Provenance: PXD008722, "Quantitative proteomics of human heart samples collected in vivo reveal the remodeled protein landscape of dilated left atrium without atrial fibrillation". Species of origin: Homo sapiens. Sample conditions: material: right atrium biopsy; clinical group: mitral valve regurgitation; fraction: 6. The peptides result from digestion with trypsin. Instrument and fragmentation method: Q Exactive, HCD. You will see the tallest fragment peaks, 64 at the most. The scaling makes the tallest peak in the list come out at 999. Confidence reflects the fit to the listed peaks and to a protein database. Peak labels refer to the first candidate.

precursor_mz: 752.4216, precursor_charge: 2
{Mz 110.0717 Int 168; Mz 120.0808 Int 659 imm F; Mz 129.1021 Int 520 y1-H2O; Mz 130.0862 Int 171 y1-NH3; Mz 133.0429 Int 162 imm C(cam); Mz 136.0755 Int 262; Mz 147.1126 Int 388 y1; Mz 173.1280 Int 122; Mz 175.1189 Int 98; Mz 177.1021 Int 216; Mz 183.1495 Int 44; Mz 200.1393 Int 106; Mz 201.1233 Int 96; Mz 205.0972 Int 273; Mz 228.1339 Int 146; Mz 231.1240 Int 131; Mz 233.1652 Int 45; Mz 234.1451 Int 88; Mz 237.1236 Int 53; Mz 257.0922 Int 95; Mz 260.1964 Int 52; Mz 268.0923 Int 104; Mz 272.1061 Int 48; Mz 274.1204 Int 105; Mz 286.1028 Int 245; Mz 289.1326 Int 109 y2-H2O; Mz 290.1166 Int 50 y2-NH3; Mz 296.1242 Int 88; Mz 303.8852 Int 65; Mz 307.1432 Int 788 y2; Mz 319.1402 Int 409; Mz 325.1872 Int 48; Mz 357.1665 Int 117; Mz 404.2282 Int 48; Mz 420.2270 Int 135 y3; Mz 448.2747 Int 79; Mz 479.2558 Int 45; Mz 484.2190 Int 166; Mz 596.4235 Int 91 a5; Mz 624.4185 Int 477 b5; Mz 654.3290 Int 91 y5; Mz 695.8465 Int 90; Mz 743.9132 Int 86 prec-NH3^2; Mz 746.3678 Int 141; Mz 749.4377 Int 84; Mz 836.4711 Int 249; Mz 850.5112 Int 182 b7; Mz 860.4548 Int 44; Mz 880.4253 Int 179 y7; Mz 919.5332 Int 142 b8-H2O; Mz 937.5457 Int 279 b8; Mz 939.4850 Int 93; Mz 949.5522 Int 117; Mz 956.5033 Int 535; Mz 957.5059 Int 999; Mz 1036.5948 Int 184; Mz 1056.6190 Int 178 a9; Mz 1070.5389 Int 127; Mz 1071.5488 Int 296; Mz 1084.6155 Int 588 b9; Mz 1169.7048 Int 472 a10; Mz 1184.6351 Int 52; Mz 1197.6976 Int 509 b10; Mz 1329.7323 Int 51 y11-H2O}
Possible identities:
  RLQLLPESFIC(+57.02)K (0.99)
Mods: carbamidomethylation on C11
Calculated monoisotopic mass: 1502.8279 Da
Precursor error: +0.5 ppm
Explained intensity: 49%
Bonds covered: 6 of 11
Protein: F-box only protein 7 (FBXO7, Q9Y3I1)
Protein positions: 276-287
Measured neutral mass: 1502.829 Da
Order not shown by the fragments: R1-L5, P6-E7